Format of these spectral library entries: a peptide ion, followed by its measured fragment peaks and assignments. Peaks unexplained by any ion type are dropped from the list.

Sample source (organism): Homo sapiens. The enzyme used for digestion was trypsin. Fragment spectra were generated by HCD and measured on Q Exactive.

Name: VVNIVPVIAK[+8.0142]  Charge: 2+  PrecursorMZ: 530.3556
[137.117 357](y1-H2O) [155.128 381](y1) [169.134 762](int(VP-CO)) [171.149 10000](a2) [185.165 151](int(IV-CO)) [197.129 1941](int(VP))
[199.144 3887](b2) [200.139 2305](int(NI-CO)) [208.154 126](y2-H2O) [213.160 137](int(IV)) [214.119 1058](int(VN)) [226.164 854](y2)
[228.135 1866](int(NI)) [268.190 112](y5^2) [296.197 498](int(VPV)) [310.213 1663](int(IVP)) [313.187 2419](b3) [327.203 1725](int(VNI))
[339.248 1552](y3) [381.249 1515](int(PVIA)) [398.278 377](a4) [409.285 438](int(IVPV)) [424.254 210](int(NIVP)) [426.273 501](b4)
[438.318 171](y4) [535.370 7964](y5) [634.438 3489](y6) [747.523 1271](y7) [844.540 291](y8-NH3) [861.566 4324](y8)
[943.610 137](y9-NH3) [960.637 274](y9)
Confidence: 99%

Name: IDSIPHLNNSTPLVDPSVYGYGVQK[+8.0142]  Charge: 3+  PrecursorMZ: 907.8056
[136.076 1091](immonium Y) [183.149 4854](int(IP-CO)) [185.093 1139](int(PS)) [201.123 716](a2) [211.144 4124](int(IP)) [229.118 1755](b2)
[235.120 958](int(PH)) [266.155 1428](y2-NH3) [283.185 925](y2) [298.140 1425](b3-H2O) [310.213 1620](int(PLV)) [316.150 1281](b3)
[382.253 1003](y3) [425.241 4697](int(PLVD)) [439.273 2184](y4) [462.244 811](int(PHLN)) [553.293 2556](y10^2) [588.294 872](b11-NH3^2)
[602.332 918](y5) [659.360 3320](y6) [765.403 707](y14^2) [776.426 1001](b7) [822.426 4419](y7) [921.487 1755](y8)
[1008.525 2368](y9) [1073.535 1026](b10-H2O) [1091.550 1020](b10) [1105.579 10000](y10) [1174.580 3081](b11-H2O) [1192.589 2610](b11)
[1220.606 4138](y11) [1319.650 1594](y12) [1402.707 1085](b13) [1432.760 679](y13) [1616.824 719](b15)
Confidence: 99%

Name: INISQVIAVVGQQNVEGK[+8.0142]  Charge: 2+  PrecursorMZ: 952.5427
[101.071 3058](immonium Q) [200.139 1727](a2) [228.134 10000](b2) [343.162 1798](int(NVE)) [428.249 1918](b4) [524.297 1732](y10-H2O^2)
[655.372 4452](b6) [682.367 2429](y6) [867.442 9750](y8) [966.503 6434](y9) [1065.569 3117](y10) [1066.569 3236](y10 13C)
[1136.619 8566](y11) [1232.669 2322](y12-NH3) [1249.692 8505](y12) [1348.752 2471](y13)
Confidence: 99%